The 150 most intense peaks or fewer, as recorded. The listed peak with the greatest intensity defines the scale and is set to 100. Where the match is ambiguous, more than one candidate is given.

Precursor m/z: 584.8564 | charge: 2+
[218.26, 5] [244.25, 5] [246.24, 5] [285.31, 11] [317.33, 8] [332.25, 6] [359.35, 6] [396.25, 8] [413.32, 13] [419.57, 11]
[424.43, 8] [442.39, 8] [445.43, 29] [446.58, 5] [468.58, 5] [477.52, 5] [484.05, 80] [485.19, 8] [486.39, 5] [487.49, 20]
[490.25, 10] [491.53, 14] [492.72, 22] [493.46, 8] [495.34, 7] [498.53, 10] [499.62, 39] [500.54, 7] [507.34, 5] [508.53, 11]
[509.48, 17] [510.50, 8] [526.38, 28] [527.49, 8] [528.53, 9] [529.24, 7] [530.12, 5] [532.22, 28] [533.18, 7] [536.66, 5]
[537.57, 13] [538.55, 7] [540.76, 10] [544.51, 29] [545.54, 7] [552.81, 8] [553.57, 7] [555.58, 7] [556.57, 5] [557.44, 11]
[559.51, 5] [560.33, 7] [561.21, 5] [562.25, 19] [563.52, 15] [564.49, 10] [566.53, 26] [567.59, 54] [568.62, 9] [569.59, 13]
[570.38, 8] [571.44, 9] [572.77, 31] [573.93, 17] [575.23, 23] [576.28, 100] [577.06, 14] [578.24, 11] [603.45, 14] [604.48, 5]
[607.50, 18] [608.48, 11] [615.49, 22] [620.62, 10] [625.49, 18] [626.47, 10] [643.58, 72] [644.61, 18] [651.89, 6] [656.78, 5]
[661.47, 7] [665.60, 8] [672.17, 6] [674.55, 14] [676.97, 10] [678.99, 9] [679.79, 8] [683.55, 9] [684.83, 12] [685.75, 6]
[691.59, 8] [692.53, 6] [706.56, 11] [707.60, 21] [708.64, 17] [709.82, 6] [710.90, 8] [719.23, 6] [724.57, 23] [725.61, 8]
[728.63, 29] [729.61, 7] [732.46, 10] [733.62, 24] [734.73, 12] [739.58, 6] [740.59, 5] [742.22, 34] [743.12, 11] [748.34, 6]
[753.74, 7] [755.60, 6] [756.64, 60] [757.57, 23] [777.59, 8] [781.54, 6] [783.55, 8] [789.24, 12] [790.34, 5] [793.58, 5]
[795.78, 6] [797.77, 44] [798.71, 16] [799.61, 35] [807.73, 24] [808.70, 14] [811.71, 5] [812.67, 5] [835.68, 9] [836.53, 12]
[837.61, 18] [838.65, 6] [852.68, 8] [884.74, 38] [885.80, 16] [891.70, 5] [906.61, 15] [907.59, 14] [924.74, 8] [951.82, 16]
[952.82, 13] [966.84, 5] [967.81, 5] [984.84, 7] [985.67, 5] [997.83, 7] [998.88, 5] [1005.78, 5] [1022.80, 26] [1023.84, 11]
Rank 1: GNLQIVVQVAK 99%
PTMs: none
Calculated mass: 1167.6976 Da
Matched intensity: 33%
Backbone bonds with an ion: 9 of 10
Fragment annotation:
* 218.26 = y2
* 317.33 = y3
* 445.43 = y4
* 544.51 = y5
* 643.58 = y6
* 756.64 = y7
* 884.74 = y8
* 997.83 = y9
* 499.62 = y9^2+
* 285.31 = b3
* 413.32 = b4
* 526.38 = b5
* 625.49 = b6
* 724.57 = b7
* 852.68 = b8
* 1022.80 = b10
* 739.58 = y7-NH3
* 396.25 = b4-NH3
* 607.50 = b6-H2O
* 706.56 = b7-H2O
* 707.60 = b7-NH3
* 1005.78 = b10-NH3
* 576.28 = parent-H2O^2+
* 446.58 = y4 isotope
* 545.54 = y5 isotope
* 626.47 = b6 isotope
* 644.61 = y6 isotope
* 725.61 = b7 isotope
* 757.57 = y7 isotope
* 885.80 = y8 isotope
* 998.88 = y9 isotope
* 1023.84 = b10 isotope

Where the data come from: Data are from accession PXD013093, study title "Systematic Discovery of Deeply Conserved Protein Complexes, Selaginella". Species sampled: Selaginella moellendorffii. Co-fractionation mass spectrometry of a native protein extract from the spike moss Selaginella moellendorffii to discover conserved protein complexes. One extract from green tissue was separated by size exclusion chromatography and by a triple-column ion exchange series, and each fraction was analysed by LC-MS/MS. Sample details: run type: fraction series; material: green tissue; extract: native protein extract, size exclusion chromatography; fraction: SEC fraction 04. enzyme=trypsin. Spectrometer: Orbitrap Fusion Lumos. Expect fragment mass errors of up to 0.5 m/z.